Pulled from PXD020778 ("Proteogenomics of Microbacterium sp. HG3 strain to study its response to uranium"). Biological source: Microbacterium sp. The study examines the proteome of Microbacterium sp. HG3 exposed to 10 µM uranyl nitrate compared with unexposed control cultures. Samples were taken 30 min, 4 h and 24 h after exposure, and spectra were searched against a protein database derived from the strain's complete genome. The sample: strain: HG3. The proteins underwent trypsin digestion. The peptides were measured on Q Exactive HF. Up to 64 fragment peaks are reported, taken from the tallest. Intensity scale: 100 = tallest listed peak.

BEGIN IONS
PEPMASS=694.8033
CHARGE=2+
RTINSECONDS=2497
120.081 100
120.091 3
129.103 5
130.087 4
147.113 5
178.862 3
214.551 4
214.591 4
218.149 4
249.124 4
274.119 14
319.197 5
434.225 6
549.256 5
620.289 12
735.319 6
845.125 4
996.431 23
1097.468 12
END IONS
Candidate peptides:
#1 GSFTGGFDAN(+0.98)DTAK: secure, 99%
PTMs: deamidation on N10
Formula: C59H85N15O24
Monoisotopic mass: 1387.5892 Da
Intensity explained: 92%
Bonds covered: 9 of 13
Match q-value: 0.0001
Observed mass: 1387.592 Da
What each peak is: 120.08 -> imm F, 996.43 -> y10, 274.12 -> b3-18, 1097.47 -> y11, 620.29 -> y6, 434.23 -> y4, 735.32 -> y7, 129.10 -> y1-18, 319.20 -> y3, 549.26 -> y5, 147.11 -> y1, 249.12 -> internal-FT, 130.09 -> y1-17, 218.15 -> y2